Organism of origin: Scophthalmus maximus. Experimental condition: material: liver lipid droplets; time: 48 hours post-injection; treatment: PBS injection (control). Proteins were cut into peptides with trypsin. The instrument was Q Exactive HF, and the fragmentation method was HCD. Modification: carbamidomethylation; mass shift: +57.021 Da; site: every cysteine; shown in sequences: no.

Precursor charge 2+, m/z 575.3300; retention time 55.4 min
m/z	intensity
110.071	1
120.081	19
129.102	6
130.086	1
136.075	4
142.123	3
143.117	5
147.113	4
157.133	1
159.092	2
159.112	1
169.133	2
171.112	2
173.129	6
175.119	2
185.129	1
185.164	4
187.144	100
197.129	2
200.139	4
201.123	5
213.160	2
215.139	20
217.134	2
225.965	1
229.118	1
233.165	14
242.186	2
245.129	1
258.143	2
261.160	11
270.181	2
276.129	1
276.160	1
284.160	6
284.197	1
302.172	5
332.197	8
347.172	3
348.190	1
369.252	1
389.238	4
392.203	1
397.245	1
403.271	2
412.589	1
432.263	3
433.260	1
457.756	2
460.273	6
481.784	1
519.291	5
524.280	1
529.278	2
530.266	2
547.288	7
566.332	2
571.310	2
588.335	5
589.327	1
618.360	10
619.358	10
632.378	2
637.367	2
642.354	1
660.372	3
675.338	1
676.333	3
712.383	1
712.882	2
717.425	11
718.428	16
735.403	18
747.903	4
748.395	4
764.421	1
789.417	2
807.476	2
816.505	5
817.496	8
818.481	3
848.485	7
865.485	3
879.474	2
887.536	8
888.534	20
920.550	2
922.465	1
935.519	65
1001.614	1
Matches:
  TISLFQAIEK (99%)
Mods: none | Formula: C53H88N12O16 | Calculated mass: 1148.6441 Da | Precursor mass error: +1.1 ppm | Backbone bonds with an ion: 7 of 9 | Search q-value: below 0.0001 | Observed mass: 1148.645 Da | Order not shown by the fragments: T1-I2, I8-E9
Matched peaks: imm F (120.081); y1-H2O (129.102); y1-NH3 (130.086); y1 (147.113); internal AI-CO (157.133); internal IS-CO (173.129); internal AI (185.129); a2 (187.144); b2-H2O (197.129); internal IS (201.123); b2 (215.139); y2-H2O (258.143); b3-H2O (284.160); b3 (302.172); internal FQA (347.172); internal SLF (348.190); y3 (389.238); b4-H2O (397.245); y4 (460.273); y5-NH3 (571.310); y5 (588.335); y6 (735.403); y7 (848.485); y8 (935.519)
Probably co-isolated: FLAVVVSSLGR (2+), giving y1 (175.119); b2 (261.160); b3 (332.197); y5 (519.291); y6 (618.360); y7 (717.425); y9 (887.536)